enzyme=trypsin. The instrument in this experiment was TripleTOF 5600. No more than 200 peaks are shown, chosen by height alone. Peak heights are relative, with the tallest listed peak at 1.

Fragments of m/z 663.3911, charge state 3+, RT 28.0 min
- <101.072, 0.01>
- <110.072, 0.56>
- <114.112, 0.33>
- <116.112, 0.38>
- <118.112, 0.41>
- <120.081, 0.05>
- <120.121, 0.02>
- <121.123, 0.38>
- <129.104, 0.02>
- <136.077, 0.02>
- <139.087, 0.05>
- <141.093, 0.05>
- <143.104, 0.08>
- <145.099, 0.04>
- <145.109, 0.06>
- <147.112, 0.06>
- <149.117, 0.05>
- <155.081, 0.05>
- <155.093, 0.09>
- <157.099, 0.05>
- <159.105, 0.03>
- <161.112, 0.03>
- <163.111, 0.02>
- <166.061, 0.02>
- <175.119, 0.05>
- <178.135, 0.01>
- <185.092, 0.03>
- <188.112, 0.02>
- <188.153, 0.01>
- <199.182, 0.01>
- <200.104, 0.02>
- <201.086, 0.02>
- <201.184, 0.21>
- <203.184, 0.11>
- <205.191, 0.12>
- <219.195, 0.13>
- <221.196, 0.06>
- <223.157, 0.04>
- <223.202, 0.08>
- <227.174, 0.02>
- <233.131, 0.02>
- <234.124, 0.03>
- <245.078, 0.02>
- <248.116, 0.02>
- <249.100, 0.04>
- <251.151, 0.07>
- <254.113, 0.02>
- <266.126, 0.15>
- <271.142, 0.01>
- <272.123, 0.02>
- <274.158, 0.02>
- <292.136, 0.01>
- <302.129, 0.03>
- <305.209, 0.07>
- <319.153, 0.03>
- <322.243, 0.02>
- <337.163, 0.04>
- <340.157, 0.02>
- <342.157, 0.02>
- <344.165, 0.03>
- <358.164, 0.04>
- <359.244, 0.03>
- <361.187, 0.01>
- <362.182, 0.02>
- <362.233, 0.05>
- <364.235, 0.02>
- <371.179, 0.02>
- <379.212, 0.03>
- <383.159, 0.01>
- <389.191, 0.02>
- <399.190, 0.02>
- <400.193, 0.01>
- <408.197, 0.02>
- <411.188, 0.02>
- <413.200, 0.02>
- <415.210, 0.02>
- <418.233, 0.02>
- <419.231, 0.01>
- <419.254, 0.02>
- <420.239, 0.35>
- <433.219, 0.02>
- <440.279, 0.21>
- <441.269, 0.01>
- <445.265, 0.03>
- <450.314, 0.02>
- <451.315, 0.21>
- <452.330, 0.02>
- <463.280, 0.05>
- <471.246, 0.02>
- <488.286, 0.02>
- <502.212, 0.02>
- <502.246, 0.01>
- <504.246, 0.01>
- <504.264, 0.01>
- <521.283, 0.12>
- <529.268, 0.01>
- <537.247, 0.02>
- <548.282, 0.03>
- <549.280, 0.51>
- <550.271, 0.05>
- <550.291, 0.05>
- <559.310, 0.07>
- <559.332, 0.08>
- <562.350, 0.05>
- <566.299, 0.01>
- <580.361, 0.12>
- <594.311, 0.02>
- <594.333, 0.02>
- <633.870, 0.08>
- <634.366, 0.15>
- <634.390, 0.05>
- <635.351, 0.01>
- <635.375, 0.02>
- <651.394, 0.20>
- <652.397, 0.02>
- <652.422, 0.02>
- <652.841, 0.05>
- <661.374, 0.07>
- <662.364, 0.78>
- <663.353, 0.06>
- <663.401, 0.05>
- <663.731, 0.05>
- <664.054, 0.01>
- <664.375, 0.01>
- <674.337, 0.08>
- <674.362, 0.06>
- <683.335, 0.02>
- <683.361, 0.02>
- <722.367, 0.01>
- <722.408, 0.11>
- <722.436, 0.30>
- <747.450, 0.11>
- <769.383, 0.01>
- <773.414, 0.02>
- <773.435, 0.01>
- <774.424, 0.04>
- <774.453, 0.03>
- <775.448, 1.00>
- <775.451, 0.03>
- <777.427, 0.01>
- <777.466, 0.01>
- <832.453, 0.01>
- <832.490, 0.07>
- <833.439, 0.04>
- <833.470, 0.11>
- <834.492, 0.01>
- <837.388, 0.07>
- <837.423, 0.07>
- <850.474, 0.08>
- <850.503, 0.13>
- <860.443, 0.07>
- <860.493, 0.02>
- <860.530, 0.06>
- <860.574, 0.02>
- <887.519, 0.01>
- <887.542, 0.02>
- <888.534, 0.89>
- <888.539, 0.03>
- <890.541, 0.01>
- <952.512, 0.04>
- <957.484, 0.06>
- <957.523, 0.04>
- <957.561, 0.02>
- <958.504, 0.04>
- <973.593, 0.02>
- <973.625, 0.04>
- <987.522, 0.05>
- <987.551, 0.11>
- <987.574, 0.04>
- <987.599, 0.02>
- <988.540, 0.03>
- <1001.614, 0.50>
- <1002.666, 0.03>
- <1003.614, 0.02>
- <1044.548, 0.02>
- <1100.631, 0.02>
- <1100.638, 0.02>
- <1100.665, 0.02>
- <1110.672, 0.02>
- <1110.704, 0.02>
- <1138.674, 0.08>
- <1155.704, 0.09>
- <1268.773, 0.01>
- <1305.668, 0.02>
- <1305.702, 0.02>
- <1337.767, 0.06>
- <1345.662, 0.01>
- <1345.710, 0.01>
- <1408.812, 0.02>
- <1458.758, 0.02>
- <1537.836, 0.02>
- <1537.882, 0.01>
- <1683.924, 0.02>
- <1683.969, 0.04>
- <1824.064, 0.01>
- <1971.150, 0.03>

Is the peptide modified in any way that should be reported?
Yes, an iTRAQ 8-plex tag on the N-terminus and an iTRAQ 8-plex tag on K12.

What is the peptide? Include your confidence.
[iTRAQ8plex]-DEILLLHQAAEK[iTRAQ8plex] (0.99)

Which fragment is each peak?
101.072 immonium Q | 110.072 immonium H | 114.112 reporter | 116.112 reporter | 118.112 reporter | 120.121 reporter | 121.123 reporter | 200.104 int(QA) | 201.086 int(AE) | 223.157 int(LH-CO) | 227.174 int(IL) | 251.151 int(LH) | 254.113 int(AAE-H2O) | 266.126 int(HQ) | 272.123 int(AAE) | 337.163 int(HQA) | 364.235 int(LLH) | 408.197 int(HQAA) | 420.239 b1 | 451.315 y1 | 521.283 a2 | 549.280 b2 | 562.350 y2-H2O | 580.361 y2 | 633.870 b8(2+) | 634.366 a3 | 635.375 a3 iso1 | 651.394 y3 | 652.397 y3 iso1 | 722.436 y4 | 747.450 a4 | 775.451 b4 | 832.490 y5-H2O | 833.470 y5-NH3 | 850.503 y5 | 888.534 b5 | 973.625 a6 | 987.551 y6 | 1001.614 b6 | 1100.631 y7 | 1138.674 b7 | 1337.767 b9 | 1408.812 b10 | 1537.836 b11

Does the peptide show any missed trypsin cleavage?
No.